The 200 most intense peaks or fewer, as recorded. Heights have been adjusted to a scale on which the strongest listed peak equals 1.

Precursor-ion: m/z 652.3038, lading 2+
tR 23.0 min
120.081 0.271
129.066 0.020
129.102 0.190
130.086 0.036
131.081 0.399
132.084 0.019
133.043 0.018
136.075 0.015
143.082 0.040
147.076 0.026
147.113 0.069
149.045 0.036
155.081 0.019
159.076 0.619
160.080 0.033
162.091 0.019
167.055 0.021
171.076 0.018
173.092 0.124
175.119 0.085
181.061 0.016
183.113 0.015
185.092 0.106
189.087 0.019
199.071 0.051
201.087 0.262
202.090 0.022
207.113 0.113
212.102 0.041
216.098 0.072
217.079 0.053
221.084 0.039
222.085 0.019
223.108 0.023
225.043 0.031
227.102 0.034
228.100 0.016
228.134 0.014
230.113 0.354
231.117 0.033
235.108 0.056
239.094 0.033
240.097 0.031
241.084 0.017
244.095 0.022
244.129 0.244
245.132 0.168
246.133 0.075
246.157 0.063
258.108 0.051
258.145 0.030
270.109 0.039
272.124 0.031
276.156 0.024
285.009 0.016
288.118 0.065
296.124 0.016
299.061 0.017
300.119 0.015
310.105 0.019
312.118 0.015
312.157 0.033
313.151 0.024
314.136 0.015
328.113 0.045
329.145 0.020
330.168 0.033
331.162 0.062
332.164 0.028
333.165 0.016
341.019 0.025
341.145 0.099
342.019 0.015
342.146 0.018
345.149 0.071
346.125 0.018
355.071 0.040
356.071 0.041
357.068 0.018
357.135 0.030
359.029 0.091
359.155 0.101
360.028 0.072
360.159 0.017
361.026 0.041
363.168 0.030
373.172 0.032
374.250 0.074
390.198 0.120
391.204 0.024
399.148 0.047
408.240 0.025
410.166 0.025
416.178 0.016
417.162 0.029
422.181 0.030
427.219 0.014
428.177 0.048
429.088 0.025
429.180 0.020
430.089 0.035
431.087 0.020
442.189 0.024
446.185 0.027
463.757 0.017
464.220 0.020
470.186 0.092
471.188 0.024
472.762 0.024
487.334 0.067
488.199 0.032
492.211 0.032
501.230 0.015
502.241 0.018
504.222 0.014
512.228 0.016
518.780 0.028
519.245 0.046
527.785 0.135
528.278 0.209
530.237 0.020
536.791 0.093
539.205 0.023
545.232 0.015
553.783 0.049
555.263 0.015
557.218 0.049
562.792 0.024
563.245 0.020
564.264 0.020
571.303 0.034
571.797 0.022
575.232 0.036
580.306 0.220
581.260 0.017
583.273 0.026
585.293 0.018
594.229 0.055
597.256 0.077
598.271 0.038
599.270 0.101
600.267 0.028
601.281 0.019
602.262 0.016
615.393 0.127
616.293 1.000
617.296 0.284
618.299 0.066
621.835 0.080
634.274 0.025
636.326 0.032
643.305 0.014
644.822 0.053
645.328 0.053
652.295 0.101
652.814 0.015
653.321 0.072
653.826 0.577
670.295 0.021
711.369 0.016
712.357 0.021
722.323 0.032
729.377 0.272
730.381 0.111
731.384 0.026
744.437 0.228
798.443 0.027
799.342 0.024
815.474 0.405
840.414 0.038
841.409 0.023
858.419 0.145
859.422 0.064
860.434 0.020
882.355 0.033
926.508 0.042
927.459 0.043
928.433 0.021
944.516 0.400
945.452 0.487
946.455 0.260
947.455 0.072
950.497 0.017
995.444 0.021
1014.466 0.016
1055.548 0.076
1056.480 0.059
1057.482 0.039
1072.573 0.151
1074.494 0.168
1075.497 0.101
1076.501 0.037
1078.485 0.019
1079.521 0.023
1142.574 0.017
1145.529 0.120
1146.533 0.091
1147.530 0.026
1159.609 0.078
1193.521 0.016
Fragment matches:
147.11	y1+
276.16	y2+
390.20	y3+
519.25	y4+
616.29	y5+
729.38	y6+
858.42	y7+
945.45	y8+
1074.49	y9+
1145.53	y10+
159.08	b2+
230.11	b3+
359.16	b4+
446.19	b5+
575.23	b6+
129.10	y1-H2O+
130.09	y1-NH3+
258.15	y2-H2O+
373.17	y3-NH3+
501.23	y4-H2O+
599.27	y5-NH3+
711.37	y6-H2O+
712.36	y6-NH3+
840.41	y7-H2O+
928.43	y8-NH3+
464.22	y8-H2O++
1056.48	y9-H2O+
564.26	y10-H2O++
212.10	b3-H2O+
341.15	b4-H2O+
428.18	b5-H2O+
557.22	b6-H2O+
131.08	a2+
331.16	a4+
643.31	parent-H2O++
143.08	internal AA
173.09	internal AE-CO
201.09	internal AE
227.10	internal PE
270.11	internal AES-H2O
272.12	internal AAE
288.12	internal AES
312.16	internal SEL-H2O
328.11	internal ESE-H2O
330.17	internal SEL
346.13	internal ESE
417.16	internal AESE
427.22	internal SELP
470.19	internal PENE
132.08	a2+ 13C
160.08	b2+ 13C
202.09	internal AE 13C
231.12	b3+ 13C
332.16	a4+ 13C
342.15	b4-H2O+ 13C
360.16	b4+ 13C
391.20	y3+ 13C
429.18	b5-H2O+ 13C
471.19	internal PENE 13C
617.30	y5+ 13C
618.30	y5+ 13C2
730.38	y6+ 13C
731.38	y6+ 13C2
859.42	y7+ 13C
860.43	y7+ 13C2
946.46	y8+ 13C
947.46	y8+ 13C2
1057.48	y9-H2O+ 13C
1075.50	y9+ 13C
1076.50	y9+ 13C2
1146.53	y10+ 13C
1147.53	y10+ 13C2
Best candidate: SAAESELPENEK, 0.99
PTMs: none
Theoretical neutral mass: 1302.5939 Da
Share of listed intensity explained: 50%
Bond coverage: 10 of 11
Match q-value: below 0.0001
Neutral mass: 1302.593 Da
Residues the ladder does not order: S1-A2

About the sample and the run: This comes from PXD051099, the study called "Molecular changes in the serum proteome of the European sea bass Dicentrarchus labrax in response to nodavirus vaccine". Species: Dicentrarchus labrax. Experimental condition: material: blood serum. The digest was prepared with trypsin. MS instrument: Orbitrap Exploris 480.